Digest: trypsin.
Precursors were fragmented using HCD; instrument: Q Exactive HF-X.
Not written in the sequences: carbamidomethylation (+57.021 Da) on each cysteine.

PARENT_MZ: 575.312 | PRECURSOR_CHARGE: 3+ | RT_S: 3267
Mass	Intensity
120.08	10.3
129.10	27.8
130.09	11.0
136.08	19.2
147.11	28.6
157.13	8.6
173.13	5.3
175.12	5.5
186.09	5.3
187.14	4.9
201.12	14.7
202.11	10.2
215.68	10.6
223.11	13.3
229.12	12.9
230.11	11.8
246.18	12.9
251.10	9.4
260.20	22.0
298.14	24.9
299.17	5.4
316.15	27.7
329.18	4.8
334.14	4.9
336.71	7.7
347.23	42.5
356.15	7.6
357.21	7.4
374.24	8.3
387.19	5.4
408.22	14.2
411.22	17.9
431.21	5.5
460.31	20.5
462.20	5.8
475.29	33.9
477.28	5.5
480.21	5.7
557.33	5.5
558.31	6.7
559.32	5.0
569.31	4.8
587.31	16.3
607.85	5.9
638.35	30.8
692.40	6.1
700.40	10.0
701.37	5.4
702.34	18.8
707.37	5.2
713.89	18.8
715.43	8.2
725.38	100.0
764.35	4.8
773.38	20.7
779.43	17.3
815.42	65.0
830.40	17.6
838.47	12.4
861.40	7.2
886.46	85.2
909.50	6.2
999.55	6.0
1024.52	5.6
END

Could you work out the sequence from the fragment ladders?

With a charge of 3+, the precursor at m/z 575.312 amounts to 1722.914 Da as a neutral molecule.

y fragments, read from the C-terminus, starting with one water and one proton (19.018):
y1 147.11: +128.09 = K
y2 246.18: +99.07 = V
y3 374.24: +128.06 = Q
y4 475.29: +101.05 = T
y5 638.35: +163.06 = Y
y6 725.38: +87.03 = S
y7 838.47: +113.09 = L/I
y8 909.50: +71.03 = A
y9 1024.52: +115.02 = D
Subtracting the last y ion from MH+: 699.40 = unidentified residues

b ladder as read from the N-terminus, with a proton (1.007) as the base:
b? 587.31: +586.30 = unidentified residues
b? 700.40: +113.09 = L/I
b? 815.42: +115.02 = D
b? 886.46: +71.04 = A
b? 999.55: +113.09 = L/I

These singly charged ions give only part of the sequence: <gap 586.30>LDALSYTQVK. Each L may be isoleucine.

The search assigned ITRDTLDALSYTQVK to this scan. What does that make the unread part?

ITRDT weighs 586.307, for the gap of 586.30.
Whole peptide: calculated 1722.915 Da, measured 1722.914.

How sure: 0.99
Ions assigned:
| m/z | ion |
|---|---|
| 147.11 | y1 |
| 246.18 | y2 |
| 374.24 | y3 |
| 475.29 | y4 |
| 638.35 | y5 |
| 725.38 | y6 |
| 838.47 | y7 |
| 909.50 | y8 |
| 1024.52 | y9 |
| 569.31 | y10(2+) |
| 587.31 | b5 |
| 700.40 | b6 |
| 815.42 | b7 |
| 408.22 | b7(2+) |
| 886.46 | b8 |
| 999.55 | b9 |
| 129.10 | y1-H2O |
| 130.09 | y1-NH3 |
| 357.21 | y3-NH3 |
| 707.37 | y6-H2O |
| 411.22 | y7-NH3(2+) |
| 187.14 | a2 |
| 559.32 | a5 |
| 173.13 | int LS-CO |
| 201.12 | int LS |
| 223.11 | int SY-CO |
| 229.12 | int LD |
| 230.11 | int TQ |
| 251.10 | int SY |
| 329.18 | int TQV |
| 480.21 | int SYTQ |
| 136.08 | imm. Y |